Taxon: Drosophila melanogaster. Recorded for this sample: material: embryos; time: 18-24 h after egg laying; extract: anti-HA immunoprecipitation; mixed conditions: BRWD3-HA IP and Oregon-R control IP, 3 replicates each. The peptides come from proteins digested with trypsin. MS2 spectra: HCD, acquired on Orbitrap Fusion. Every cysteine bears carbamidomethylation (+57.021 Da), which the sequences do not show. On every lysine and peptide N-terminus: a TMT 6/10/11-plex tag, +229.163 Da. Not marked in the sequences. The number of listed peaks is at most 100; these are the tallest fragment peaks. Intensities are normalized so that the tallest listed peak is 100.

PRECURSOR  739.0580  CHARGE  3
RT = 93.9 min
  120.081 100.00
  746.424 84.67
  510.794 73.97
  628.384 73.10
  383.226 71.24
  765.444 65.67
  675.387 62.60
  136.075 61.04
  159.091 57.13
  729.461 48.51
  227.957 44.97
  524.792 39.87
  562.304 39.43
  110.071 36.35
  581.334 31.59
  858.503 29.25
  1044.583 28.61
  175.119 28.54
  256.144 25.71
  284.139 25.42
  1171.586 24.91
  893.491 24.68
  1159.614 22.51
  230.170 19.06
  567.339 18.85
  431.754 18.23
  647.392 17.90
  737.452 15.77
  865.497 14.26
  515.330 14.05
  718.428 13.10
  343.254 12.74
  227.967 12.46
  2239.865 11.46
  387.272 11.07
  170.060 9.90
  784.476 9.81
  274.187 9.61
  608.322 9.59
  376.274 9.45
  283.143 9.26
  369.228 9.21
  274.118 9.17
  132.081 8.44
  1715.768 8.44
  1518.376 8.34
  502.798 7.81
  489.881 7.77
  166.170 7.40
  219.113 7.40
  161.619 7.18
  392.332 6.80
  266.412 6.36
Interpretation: TSSGLAFYDWETLQLVR
How sure: firm, 99%
Intensity explained: 50%
Bonds covered: 12 of 16
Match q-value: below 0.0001
Source protein: Coatomer subunit beta' (beta'COP, O62621)
Position in protein: 445-461
Species: Drosophila melanogaster
Neutral mass: 2214.152 Da
Order taken from the database: T1-G4, T12-L13
Peak assignments: 120.081 -> Imm-F; 746.424 -> b6; 675.387 -> b5; 136.075 -> Imm-Y; 159.091 -> Imm-W; 729.461 -> y6; 562.304 -> b4; 858.503 -> y7; 1044.583 -> y8; 175.119 -> y1; 1171.586 -> b9; 893.491 -> b7; 1159.614 -> y9; 230.170 -> whole tag; 647.392 -> a5; 865.497 -> a7; 515.330 -> y4; 718.428 -> a6; 387.272 -> y3; 274.187 -> y2; 219.113 -> AF internal